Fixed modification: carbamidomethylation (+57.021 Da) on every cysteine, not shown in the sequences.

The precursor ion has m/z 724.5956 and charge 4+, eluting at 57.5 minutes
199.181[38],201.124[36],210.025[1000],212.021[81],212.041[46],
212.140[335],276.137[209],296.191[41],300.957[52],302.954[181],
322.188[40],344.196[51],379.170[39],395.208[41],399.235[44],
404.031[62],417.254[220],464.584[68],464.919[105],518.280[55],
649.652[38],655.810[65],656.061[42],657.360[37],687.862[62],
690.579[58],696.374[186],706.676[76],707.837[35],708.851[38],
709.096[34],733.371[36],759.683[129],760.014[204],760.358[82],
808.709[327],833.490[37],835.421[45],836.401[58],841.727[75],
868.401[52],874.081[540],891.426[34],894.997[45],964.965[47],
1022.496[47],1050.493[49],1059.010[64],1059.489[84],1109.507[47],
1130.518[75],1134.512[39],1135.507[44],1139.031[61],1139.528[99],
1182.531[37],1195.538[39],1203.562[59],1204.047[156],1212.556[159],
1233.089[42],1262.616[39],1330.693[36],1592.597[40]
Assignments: 322.188 y2 | 296.191 y4²⁺ | 833.490 y6 | 417.254 y6²⁺ | 518.280 y8²⁺ | 696.374 y11²⁺ | 464.584 y11³⁺ | 835.421 y13²⁺ | 1059.010 y17²⁺ | 1139.031 y18²⁺ | 759.683 y18³⁺ | 1212.556 y19²⁺ | 808.709 y19³⁺ | 841.727 y20³⁺ | 874.081 y21³⁺ | 655.810 y21⁴⁺ | 276.137 b2 | 687.862 y11-NH3²⁺ | 891.426 y14-NH3²⁺ | 964.965 y15-NH3²⁺ | 1050.493 y17-NH3²⁺ | 1130.518 y18-NH3²⁺ | 1203.562 y19-H2O²⁺ | 1204.047 y19-NH3²⁺ | 212.140 b2-CH4SO | 344.196 int PVF | 399.235 int LER | 464.919 y11³⁺ M+1 | 656.061 y21⁴⁺ M+1 | 760.014 y18³⁺ M+1 | 1139.528 y18²⁺ M+1
Match: M[+15.9949]KPVFCGNFEYDARESDLERLFR, probability 0.99
PTMs: oxidation on M1; Chemical formula: C127H191N35O39S2; Precursor error: +1.8 ppm; Explained intensity: 58%; Bond coverage: 11 of 22; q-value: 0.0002; Stretches of unproven order: M1-K2, G7-E10, Y11-D12, A13-E15, S16-D17, L18-E19, R20-L21, F22-R23

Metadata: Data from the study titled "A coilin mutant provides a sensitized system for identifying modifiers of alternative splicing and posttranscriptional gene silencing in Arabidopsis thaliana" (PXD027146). The sample was taken from Arabidopsis thaliana. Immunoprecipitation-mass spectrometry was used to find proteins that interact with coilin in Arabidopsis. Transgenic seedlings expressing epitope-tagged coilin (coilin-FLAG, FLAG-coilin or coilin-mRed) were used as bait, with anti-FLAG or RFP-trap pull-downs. Peptides were produced with trypsin as the protease. Recorded with HCD fragmentation (instrument: Q Exactive).